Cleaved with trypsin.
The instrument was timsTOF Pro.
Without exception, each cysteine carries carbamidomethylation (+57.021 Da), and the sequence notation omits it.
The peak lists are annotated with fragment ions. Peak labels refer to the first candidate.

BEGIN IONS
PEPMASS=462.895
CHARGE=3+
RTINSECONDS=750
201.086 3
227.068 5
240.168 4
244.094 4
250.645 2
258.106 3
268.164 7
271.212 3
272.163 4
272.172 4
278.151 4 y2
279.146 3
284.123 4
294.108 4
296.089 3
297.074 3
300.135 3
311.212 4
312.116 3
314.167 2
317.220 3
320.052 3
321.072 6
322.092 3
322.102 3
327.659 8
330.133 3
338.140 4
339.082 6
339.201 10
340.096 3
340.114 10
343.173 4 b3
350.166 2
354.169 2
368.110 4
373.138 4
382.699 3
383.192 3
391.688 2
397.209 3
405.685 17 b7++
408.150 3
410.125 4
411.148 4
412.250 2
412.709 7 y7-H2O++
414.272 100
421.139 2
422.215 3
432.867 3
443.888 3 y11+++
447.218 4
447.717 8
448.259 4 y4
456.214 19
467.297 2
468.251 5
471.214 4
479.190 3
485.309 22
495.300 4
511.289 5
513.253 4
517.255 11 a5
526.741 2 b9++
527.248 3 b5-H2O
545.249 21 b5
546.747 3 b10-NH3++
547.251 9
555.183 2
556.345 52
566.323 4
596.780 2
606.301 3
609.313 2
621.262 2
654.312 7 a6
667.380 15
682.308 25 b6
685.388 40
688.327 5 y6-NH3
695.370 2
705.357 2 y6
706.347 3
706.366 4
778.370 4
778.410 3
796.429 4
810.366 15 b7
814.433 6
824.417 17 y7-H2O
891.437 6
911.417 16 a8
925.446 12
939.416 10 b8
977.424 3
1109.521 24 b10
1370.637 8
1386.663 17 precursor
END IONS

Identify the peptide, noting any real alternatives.
GREMAHQELGMK, probability 99%